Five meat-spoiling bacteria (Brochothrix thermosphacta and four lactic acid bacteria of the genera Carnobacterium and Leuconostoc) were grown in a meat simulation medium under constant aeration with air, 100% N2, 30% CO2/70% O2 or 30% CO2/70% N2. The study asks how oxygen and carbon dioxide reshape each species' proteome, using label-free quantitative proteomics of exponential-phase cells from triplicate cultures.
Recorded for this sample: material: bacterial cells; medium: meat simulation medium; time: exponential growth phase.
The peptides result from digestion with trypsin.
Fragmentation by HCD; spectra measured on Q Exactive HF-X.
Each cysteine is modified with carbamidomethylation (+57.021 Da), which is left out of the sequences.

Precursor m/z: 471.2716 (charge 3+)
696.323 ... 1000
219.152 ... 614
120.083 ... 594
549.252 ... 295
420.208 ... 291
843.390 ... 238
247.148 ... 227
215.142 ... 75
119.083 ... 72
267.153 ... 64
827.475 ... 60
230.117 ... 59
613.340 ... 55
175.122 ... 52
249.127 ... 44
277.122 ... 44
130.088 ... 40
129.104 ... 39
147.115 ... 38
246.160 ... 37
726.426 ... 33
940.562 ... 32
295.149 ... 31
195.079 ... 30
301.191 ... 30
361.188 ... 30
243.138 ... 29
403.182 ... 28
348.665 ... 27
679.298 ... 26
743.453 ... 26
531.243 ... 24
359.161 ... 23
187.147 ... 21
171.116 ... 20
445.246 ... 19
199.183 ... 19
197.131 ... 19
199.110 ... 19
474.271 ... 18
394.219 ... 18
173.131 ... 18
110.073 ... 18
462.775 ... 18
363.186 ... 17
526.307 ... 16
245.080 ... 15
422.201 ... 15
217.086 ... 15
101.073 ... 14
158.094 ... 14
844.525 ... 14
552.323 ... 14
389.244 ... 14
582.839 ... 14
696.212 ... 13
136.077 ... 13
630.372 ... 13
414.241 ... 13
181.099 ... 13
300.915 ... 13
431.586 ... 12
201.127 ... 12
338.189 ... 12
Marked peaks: 101.073 -> Imm-Q | 110.073 -> Imm-H | 129.104 -> y1-H2O | 130.088 -> y1-NH3 | 147.115 -> y1 | 230.117 -> b2 | 359.161 -> b3 | 389.244 -> y3 | 414.241 -> y7++ | 526.307 -> y4 | 582.839 -> y10-H2O++ | 613.340 -> y5 | 726.426 -> y6 | 827.475 -> y7 | 940.562 -> y8
Assignment: TQEILTLSHIEK (prob. 0.90)
Modified residues: none
Formula: C62H106N16O21
Mass error: +14.9 ppm
Backbone bonds with an ion: 9 of 11
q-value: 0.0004
Source protein: ABC transporter ATP-binding protein (CKN69_10085, A0A7Z8CY70)
Taxon: Carnobacterium divergens
Observed mass: 1410.793 Da
Order not fixed by the main ion series: T1-Q2, I10-E11
Likely co-fragmented peptide: VFFEGGMR/2 at m/z 471.74, with 175.122 -> y1 | 247.148 -> b2 | 363.186 -> y3 | 394.219 -> b3 | 420.208 -> y4 | 549.252 -> y5 | 696.323 -> y6 | 843.390 -> y7